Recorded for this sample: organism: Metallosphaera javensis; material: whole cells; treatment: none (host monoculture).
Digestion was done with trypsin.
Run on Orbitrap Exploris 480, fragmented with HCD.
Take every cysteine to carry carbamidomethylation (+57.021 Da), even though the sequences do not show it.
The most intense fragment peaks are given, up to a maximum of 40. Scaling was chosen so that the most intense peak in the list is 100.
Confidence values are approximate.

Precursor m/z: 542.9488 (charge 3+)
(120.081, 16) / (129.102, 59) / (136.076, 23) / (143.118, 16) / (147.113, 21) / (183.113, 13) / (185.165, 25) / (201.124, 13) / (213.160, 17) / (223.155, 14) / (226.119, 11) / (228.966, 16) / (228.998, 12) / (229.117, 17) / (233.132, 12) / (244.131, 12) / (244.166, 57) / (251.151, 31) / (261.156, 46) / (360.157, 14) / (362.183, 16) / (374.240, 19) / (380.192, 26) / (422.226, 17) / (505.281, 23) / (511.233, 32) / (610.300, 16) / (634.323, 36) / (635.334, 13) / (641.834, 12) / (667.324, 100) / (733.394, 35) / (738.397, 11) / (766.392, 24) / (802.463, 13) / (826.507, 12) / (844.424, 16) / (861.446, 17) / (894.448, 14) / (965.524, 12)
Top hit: HLEMVGVQVEMINK
Chance of being right: 99%
Other possibilities: nothing close
Modifications: none; Molecular formula: C70H119N19O21S2; Cleavages seen: 12 of 13; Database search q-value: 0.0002
Peak annotations: 147.11 [y1]; 261.16 [y2]; 374.24 [y3]; 505.28 [y4]; 634.32 [y5]; 733.39 [y6]; 861.45 [y7]; 251.15 [b2]; 380.19 [b3]; 511.23 [b4]; 610.30 [b5]; 667.32 [b6]; 766.39 [b7]; 894.45 [b8]; 129.10 [y1-H2O]; 244.13 [y2-NH3]; 844.42 [y7-NH3]; 422.23 [y7-H2O++]; 362.18 [b3-H2O]; 223.16 [a2]; 738.40 [a7]; 201.12 [int(VE-CO)]; 229.12 [int(VE)]; 360.16 [int(EMV)]